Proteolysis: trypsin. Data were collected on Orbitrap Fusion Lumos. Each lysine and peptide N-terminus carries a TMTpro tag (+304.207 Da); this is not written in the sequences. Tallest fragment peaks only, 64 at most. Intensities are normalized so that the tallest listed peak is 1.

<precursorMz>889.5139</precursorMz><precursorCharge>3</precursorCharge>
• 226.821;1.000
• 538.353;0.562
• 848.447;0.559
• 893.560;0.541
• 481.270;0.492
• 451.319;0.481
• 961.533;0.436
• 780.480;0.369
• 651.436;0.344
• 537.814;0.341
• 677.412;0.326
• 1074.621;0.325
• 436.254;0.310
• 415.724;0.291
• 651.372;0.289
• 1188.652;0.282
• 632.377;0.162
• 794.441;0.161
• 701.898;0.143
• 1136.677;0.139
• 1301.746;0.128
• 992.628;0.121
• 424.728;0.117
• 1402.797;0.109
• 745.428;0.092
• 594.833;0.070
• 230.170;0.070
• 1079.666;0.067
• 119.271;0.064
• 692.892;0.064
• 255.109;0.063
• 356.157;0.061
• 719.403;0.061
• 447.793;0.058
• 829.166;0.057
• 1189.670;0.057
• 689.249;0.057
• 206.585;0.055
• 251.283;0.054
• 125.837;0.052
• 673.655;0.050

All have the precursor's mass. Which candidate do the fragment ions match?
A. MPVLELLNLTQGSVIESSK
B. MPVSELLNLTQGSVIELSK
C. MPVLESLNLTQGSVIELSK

The answer is B, MPVSELLNLTQGSVIELSK. Compare the matched b and y ions: 5 for A, 17 for B and 15 for C.

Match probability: 0.99
Peak annotations:
| m/z | ion |
|---|---|
| 538.353 | y(2) |
| 848.447 | b(5) |
| 893.560 | y(5) |
| 451.319 | y(1) |
| 961.533 | b(6) |
| 780.480 | y(4) |
| 651.436 | y(3) |
| 1074.621 | b(7) |
| 436.254 | b(1) |
| 1188.652 | b(8) |
| 632.377 | b(3) |
| 1136.677 | y(8) |
| 1301.746 | b(9) |
| 992.628 | y(6) |
| 1402.797 | b(10) |
| 1079.666 | y(7) |
| 719.403 | b(4) |